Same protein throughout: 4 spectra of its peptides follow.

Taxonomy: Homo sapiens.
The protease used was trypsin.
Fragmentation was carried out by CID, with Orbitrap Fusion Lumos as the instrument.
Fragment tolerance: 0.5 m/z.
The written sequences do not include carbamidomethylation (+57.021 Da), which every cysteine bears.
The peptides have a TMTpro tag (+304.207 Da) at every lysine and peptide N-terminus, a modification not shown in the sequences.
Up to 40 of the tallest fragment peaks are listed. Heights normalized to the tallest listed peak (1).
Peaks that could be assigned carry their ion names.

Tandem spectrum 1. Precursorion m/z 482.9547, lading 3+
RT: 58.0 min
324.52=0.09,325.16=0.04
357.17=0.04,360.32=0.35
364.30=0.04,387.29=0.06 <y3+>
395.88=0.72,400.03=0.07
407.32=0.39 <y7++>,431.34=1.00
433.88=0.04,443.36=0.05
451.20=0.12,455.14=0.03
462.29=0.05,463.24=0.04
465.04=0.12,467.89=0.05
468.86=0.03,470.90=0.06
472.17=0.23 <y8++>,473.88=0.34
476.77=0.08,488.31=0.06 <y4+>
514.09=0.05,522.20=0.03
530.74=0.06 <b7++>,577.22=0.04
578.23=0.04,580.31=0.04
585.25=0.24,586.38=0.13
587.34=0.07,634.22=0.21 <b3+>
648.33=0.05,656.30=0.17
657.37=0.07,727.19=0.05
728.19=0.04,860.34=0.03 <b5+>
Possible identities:
  VTEPEVTIVR (prob. 0.99)

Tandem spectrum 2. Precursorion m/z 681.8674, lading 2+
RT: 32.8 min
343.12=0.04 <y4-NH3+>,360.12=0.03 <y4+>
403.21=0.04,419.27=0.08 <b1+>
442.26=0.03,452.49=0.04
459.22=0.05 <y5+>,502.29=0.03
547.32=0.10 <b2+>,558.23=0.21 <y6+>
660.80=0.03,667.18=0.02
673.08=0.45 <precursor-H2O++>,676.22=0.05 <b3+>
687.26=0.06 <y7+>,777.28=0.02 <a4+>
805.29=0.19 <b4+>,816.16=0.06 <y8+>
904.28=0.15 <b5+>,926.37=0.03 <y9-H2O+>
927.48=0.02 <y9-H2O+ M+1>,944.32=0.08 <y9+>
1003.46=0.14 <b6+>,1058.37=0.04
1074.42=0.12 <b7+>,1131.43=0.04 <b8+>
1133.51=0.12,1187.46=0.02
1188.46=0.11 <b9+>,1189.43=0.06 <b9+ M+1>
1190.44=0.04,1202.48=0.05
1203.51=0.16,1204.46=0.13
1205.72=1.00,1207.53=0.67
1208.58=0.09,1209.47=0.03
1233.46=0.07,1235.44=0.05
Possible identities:
  NQEEVVAGGR (prob. 0.99)

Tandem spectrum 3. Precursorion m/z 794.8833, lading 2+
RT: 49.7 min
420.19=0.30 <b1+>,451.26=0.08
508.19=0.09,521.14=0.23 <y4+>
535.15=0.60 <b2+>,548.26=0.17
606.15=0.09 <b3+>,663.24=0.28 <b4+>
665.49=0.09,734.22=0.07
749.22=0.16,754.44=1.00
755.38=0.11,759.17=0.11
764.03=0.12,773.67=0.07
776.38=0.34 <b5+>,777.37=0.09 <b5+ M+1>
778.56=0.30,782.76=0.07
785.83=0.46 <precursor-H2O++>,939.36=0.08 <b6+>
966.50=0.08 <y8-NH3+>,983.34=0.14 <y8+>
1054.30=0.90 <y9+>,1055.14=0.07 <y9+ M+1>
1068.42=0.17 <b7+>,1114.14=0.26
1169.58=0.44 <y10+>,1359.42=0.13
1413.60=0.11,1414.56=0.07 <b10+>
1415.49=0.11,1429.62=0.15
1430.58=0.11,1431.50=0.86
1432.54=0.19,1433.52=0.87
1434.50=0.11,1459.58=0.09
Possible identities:
  DDAGLYECVSR (prob. 0.99)

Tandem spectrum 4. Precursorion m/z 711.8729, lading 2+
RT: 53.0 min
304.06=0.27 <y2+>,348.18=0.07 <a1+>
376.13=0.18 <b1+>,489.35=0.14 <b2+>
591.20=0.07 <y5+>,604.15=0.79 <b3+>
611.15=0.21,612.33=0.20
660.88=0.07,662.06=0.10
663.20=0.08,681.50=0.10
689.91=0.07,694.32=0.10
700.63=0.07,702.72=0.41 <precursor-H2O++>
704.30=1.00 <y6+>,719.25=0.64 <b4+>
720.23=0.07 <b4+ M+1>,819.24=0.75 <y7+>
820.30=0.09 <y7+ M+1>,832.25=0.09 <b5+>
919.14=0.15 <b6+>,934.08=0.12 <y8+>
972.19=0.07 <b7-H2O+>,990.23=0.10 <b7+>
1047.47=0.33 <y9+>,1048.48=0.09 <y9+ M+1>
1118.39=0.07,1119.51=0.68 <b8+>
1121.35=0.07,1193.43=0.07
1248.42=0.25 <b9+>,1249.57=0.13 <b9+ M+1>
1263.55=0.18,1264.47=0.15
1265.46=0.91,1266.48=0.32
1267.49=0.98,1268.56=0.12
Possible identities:
  ALDDLSAEER (prob. 0.99)

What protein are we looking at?
Obscurin (OBSCN, Q5VST9).